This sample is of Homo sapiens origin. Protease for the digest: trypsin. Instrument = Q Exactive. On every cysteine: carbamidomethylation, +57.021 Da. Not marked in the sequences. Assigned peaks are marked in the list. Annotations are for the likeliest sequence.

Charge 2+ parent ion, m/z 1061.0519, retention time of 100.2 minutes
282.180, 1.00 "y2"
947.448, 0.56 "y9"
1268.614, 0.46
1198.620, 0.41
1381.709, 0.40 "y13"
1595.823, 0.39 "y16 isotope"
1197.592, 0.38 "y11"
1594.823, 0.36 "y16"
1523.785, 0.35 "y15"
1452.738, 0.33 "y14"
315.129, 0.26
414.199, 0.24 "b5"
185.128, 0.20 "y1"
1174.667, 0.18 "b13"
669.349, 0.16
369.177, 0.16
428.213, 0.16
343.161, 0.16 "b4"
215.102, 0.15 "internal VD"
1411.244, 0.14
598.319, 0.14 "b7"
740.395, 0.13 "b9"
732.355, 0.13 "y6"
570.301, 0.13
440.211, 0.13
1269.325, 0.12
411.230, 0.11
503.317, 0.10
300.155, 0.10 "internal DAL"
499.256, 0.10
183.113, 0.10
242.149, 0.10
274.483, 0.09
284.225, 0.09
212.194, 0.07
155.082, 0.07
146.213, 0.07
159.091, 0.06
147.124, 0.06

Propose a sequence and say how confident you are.
GAVDALAAALAHISGASSFEPR[Label:13C(6)15N(4)] (confident, 99%)

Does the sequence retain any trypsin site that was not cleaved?
None present.

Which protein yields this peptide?
ATP-dependent RNA helicase DDX50 (DDX50, Q9BQ39), residues 557 to 578.